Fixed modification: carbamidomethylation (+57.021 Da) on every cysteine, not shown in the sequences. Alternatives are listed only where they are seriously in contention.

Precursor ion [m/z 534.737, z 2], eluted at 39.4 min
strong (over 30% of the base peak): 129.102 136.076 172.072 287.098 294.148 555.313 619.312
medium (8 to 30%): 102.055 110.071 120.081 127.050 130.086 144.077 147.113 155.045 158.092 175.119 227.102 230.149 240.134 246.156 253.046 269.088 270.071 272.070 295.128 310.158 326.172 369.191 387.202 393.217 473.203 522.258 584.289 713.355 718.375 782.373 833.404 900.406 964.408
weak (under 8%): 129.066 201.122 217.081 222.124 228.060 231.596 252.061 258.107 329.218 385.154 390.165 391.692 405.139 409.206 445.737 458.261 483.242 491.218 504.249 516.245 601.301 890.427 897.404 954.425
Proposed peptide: NGDYPEVM(ox)K - secure
Modifications: oxidation on M8
Bonds covered: 8 of 8
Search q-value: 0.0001
Taxon: Mus musculus
Neutral mass: 1067.459 Da
Ions assigned:
102.055  E immonium
129.102  y1-H2O
130.086  y1-NH3
136.076  Y immonium
144.077  a2
147.113  y1
155.045  b2-NH3
172.072  b2
227.102  internal-PE
230.149  y2-CH4SO
269.088  b3-H2O
270.071  b3-NH3
287.098  b3
294.148  y2
310.158  y5++
326.172  internal-PEV
329.218  y3-CH4SO
390.165  internal-YPE
391.692  y6++
393.217  y3
458.261  y4-CH4SO
473.203  internal-PEVM(ox)
504.249  y4-H2O
522.258  y4
555.313  y5-CH4SO
601.301  y5-H2O
619.312  y5
718.375  y6-CH4SO
782.373  y6
833.404  y7-CH4SO
890.427  y8-CH4SO
897.404  y7
954.425  y8

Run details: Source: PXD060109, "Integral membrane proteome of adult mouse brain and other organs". This one is from Mus musculus. Experimental condition: genotype: wild type; material: intestine; extract: integral membrane fraction (carbonate-extracted); time: adult. The digest was prepared with trypsin.